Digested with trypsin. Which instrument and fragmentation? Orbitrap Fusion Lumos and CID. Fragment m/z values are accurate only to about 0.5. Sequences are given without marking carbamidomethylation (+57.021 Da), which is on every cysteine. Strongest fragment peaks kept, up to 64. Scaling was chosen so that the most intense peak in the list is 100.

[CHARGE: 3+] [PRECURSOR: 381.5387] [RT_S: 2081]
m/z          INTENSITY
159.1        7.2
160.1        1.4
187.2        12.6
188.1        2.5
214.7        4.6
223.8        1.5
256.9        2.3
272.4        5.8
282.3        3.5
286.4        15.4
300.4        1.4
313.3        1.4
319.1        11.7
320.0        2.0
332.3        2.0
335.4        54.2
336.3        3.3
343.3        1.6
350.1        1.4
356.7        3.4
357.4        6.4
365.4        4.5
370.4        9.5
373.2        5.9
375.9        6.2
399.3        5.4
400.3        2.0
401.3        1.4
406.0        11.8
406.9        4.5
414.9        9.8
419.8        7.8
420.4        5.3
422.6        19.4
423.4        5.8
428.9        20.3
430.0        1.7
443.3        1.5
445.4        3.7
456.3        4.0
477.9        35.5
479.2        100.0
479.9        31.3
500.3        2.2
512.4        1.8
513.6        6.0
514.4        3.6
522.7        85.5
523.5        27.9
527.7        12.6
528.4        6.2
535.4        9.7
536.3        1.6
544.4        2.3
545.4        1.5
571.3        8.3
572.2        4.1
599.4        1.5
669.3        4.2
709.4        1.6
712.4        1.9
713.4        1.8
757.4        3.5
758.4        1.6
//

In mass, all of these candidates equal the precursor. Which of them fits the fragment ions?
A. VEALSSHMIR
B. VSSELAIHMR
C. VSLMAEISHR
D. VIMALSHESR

C

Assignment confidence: 0.99
Peak labels: 399.3 is y3, 356.7 is y6(2+), 422.6 is y7(2+), 479.2 is y8(2+), 522.7 is y9(2+), 187.2 is b2, 159.1 is a2, 400.3 is y3 13C